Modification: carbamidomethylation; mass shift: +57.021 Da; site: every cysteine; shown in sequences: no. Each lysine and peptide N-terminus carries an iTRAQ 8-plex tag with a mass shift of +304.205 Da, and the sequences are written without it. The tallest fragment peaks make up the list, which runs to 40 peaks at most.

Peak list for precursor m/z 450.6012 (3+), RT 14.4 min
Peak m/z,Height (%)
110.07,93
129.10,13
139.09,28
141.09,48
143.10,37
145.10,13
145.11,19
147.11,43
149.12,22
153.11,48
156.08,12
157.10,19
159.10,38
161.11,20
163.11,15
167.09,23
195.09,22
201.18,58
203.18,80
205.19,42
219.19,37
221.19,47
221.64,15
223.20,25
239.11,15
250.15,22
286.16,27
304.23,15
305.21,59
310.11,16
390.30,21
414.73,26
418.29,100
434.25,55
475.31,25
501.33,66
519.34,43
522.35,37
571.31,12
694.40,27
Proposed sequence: ITHGDAK
How sure: probable
Modifications: only the fixed ones | Elemental formula: C45[13C]14H100N16[15N]2O17 | Precursor mass error: -7.9 ppm | Matched intensity: 31% | Bonds covered: 4 of 6 | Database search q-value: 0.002 | Neutral mass: 1348.782 Da | Termini: one end was not made by the enzyme | Stretches of unproven order: G4-D5, A6-K7
Peak identities:
110.07: imm(H)
310.11: int HGD
390.30: a1
414.73: b5(2+)
418.29: b1
501.33: b2-H2O
519.34: b2
522.35: y2
694.40: y4

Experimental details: Organism: Sus scrofa domesticus. Weaned piglets were fed a control diet (1.31% lysine), a lysine-deficient diet (0.83%), or a lysine-deficient diet followed by rescue with the control level, to test whether satellite cells and the mTORC1 pathway mediate lysine-driven muscle growth. Longissimus dorsi muscle from day 28 was analysed by 8-plex iTRAQ proteomics, with the three diet groups multiplexed in each run. Digestion was done with trypsin. The spectra come from Orbitrap Fusion, and fragmentation was by HCD.